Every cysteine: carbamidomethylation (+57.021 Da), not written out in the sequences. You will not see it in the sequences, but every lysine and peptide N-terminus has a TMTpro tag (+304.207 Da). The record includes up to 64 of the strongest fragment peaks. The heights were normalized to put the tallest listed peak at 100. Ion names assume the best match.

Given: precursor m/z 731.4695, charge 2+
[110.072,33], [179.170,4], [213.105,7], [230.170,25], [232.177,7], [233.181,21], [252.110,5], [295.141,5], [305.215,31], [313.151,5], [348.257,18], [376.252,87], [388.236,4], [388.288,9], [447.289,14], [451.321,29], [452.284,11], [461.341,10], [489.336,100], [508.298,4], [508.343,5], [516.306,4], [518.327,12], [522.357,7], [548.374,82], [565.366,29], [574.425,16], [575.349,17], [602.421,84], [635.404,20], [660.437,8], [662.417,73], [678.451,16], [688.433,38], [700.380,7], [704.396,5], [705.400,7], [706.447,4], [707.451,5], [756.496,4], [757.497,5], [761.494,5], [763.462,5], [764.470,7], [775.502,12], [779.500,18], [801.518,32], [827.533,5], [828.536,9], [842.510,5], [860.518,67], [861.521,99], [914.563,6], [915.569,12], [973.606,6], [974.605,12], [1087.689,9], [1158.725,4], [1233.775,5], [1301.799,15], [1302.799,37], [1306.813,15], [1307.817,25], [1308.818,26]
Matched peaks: y1 +K = 451.321; y2 +P = 548.374; y3 +S = 635.404; y4 +A = 706.447; y5 +G = 763.462; y6 +P = 860.518; y7 +L = 973.606; b1 +A = 376.252; b2 +L = 489.336; b3 +L = 602.421; b5 +PG = 756.496; b6 +A = 827.533; b7 +S = 914.563; y4-H2O = 688.433; y6-H2O = 842.510; a1 = 348.257; a2 = 461.341; a3 = 574.425; int PGAS = 313.151; tag ion = 305.215
Proposed sequence: ALLPGASPK (0.99)
Modified residues: only the fixed ones
Molecular formula: C55[13C]14H118N12[15N]4O17
Theoretical neutral mass: 1460.9212 Da
Precursor error: +2.2 ppm
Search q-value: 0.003
Organism: Homo sapiens
Observed mass: 1460.924 Da
Stretches of unproven order: none

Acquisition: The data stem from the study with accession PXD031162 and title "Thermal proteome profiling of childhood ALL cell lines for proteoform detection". organism=Homo sapiens. Recorded for this sample: material: cells; health: childhood B cell precursor acute lymphoblastic leukemia; extract: soluble protein after heat treatment; fraction: 56. Protease for the digest: trypsin. These are HCD spectra acquired on Q Exactive HF.